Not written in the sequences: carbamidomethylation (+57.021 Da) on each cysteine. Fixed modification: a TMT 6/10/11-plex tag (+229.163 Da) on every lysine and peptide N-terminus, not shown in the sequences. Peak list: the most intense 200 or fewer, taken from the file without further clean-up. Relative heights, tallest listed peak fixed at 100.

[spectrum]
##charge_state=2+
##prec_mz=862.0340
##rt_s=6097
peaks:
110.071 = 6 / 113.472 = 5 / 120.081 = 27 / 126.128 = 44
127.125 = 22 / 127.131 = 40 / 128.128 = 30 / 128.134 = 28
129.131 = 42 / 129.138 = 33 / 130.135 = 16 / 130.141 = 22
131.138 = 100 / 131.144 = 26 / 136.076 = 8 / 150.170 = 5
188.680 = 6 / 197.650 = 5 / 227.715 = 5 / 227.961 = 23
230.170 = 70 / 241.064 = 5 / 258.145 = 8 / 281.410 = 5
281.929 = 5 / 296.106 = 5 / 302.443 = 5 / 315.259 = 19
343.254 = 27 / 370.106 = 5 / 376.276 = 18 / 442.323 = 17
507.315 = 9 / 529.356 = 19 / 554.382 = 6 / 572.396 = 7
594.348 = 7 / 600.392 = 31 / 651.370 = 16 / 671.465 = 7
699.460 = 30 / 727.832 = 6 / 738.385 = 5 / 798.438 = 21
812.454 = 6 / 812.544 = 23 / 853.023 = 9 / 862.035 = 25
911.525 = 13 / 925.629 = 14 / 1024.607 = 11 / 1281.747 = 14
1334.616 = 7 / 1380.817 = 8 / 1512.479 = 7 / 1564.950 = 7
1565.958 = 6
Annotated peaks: imm(F) at 120.081, reporter at 126.128, reporter at 127.125, reporter at 127.131, reporter at 128.128, reporter at 128.134, reporter at 129.131, reporter at 129.138, reporter at 130.135, reporter at 130.141, reporter at 131.138, reporter at 131.144, intact tag at 230.170, internal VSA at 258.145, a1 at 315.259, b1 at 343.254, y1 at 376.276, b2 at 442.323, y2 at 507.315, b3 at 529.356, a4 at 572.396, y3 at 594.348, b4 at 600.392, y4 at 651.370, a5 at 671.465, b5 at 699.460, y5 at 798.438, b6 at 812.544, precursor-H2O²⁺ at 853.023, precursor²⁺ at 862.035, y6 at 911.525, b7 at 925.629, y7 at 1024.607, y10 at 1281.747, y11 at 1380.817
Hits:
1. IVSAVLLFGSMK (99%)
Modified residues: only the fixed ones
Elemental formula: C75[13C]8H141N15[15N]2O19S
Theoretical neutral mass: 1722.0519 Da
Share of listed intensity explained: 86%
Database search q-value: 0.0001

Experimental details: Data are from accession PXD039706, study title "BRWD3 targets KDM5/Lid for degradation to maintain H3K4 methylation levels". The sample material stems from Drosophila melanogaster. The sample: material: embryos; time: 18-24 h after egg laying; extract: anti-HA immunoprecipitation; mixed conditions: BRWD3-HA IP and Oregon-R control IP, 3 replicates each. The proteins were cleaved with trypsin. Acquisition details: instrument Orbitrap Fusion, fragmentation HCD.